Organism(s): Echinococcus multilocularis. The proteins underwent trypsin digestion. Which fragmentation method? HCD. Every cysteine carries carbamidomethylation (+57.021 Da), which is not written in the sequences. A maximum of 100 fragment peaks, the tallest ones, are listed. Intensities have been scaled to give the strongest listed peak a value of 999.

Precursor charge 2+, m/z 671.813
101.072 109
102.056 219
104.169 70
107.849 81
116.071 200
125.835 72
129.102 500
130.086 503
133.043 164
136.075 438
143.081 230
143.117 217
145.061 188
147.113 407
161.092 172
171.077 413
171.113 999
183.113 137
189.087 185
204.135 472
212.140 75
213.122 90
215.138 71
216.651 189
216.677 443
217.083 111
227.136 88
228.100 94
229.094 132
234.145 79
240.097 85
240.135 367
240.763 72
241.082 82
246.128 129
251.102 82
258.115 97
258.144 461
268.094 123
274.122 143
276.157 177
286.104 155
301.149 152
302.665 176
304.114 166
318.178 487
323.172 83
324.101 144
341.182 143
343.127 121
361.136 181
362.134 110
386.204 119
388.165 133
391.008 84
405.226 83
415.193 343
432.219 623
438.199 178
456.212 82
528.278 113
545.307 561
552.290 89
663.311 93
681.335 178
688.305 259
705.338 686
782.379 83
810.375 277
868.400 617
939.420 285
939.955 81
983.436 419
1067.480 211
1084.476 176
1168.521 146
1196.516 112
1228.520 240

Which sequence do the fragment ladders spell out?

A precursor at m/z 671.813 with charge 2+ means a neutral mass of 1341.611 Da.

b ladder from the N-terminus, baseline proton = 1.007:
b(n) 405.226: +404.219 = residues left unassigned
b(n) 552.290: +147.064 = F
b(n) 681.335: +129.045 = E
b(n) 810.375: +129.040 = E
b(n) 939.420: +129.045 = E
b(n) 1067.480: +128.060 = Q
b(n) 1196.516: +129.036 = E
Difference between MH+ less water and the last b ion: 128.09 = K

From these steps alone: [gap 404.219]FEEEQEK.

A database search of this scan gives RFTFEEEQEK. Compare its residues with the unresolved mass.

404.219 = RFT (calculated 404.217)
Calculated mass 1341.620 Da; observed 1341.611 Da.

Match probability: 0.90
Matched peaks:
ion	m/z
y1-NH3	130.086
y1-H2O	129.102
y2-H2O	258.144
y1	147.113
b7	939.420
b6	810.375
imm(E)	102.056
b8	1067.480
b5	681.335
y2	276.157
y9-H2O	1168.521
y3-H2O	386.204
b9	1196.516
imm(Q)	101.072
parent-NH3++	663.311
b4	552.290
b3	405.226
a6	782.379
Another precursor seems to contribute: LGSTDYCLNNGK, 2+, precursor 671.31. Ions: b2 171.113, y2 204.135, y3 318.178, y4 432.219, y5 545.307, y6 705.338, y7 868.400, y9 1084.476, y11 1228.520